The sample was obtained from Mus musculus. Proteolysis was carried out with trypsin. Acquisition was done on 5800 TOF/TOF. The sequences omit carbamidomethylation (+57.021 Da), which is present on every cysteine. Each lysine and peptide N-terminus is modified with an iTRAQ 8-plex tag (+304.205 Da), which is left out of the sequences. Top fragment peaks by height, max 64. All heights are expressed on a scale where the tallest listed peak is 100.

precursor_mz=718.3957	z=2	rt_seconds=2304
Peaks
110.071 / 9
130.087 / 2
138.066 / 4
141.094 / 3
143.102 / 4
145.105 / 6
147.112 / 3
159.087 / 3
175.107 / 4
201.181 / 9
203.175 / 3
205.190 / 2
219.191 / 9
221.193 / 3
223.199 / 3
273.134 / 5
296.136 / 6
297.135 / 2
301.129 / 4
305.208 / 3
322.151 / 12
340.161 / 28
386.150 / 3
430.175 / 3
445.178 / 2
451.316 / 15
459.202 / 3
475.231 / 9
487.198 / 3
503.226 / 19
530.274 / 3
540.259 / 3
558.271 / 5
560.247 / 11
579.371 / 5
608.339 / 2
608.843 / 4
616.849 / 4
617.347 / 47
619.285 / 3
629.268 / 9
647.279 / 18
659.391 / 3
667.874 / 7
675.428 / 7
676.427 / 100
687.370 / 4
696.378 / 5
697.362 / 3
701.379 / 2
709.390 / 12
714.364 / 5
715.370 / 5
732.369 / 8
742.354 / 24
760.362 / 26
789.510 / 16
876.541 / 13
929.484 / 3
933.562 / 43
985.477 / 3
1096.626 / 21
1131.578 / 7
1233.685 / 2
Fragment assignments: no assignments
First choice: no peptide assigned